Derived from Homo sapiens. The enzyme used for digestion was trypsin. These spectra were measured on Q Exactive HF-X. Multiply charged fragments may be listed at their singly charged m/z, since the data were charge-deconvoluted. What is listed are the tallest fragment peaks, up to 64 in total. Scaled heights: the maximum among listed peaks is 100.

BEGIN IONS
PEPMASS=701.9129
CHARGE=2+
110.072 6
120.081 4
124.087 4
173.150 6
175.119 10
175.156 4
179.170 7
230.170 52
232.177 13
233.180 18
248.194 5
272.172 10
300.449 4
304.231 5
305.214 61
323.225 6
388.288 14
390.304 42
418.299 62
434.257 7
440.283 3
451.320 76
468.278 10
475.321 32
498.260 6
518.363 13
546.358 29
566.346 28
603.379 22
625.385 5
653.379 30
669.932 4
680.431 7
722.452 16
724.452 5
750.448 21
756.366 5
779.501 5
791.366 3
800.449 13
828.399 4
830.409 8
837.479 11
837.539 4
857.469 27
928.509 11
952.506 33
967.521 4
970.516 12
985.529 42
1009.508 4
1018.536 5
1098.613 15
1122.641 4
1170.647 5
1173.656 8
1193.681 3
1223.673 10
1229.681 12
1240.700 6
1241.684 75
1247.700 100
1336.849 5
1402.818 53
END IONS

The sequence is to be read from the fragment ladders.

In neutral form, the 2+ precursor at m/z 701.9129 has a mass of 1401.811 Da.

y-ion series, C-terminus onward, starting at 19.018 (water plus a proton):
y1 451.320: +432.302 = K(+304.21)
y2 566.346: +115.026 = D
y3 653.379: +87.033 = S
y4 800.449: +147.070 = F
y5 857.469: +57.020 = G
y6 928.509: +71.040 = A
y7 985.529: +57.020 = G
Subtracting the last y ion from MH+: 417.29 = L/I with the terminal +304.21

b fragments, read from the N-terminus, starting with one proton (1.007):
b1 418.299: +417.292 = L/I with the terminal +304.21
b2 475.321: +57.022 = G
b3 546.358: +71.037 = A
b4 603.379: +57.021 = G
b5 750.448: +147.069 = F
b6 837.479: +87.031 = S
b7 952.506: +115.027 = D
Gap between the last b ion and the whole peptide (MH+, less water): 432.30 = K(+304.21)

The spectrum matches (+304.21)-LGAGFSDK(+304.21), whose calculated mass is 1401.811 Da. These steps cannot tell L from I.

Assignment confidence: confident, 99%
Ions assigned: 120.081: immonium F | 305.214: tag ion | 390.304: a1 | 418.299: b1 | 451.320: y1 | 475.321: b2 | 518.363: a3 | 546.358: b3 | 566.346: y2 | 603.379: b4 | 653.379: y3 | 722.452: a5 | 750.448: b5 | 800.449: y4 | 837.479: b6 | 857.469: y5 | 928.509: y6 | 952.506: b7 | 967.521: y7-H2O | 985.529: y7 | 1402.818: precursor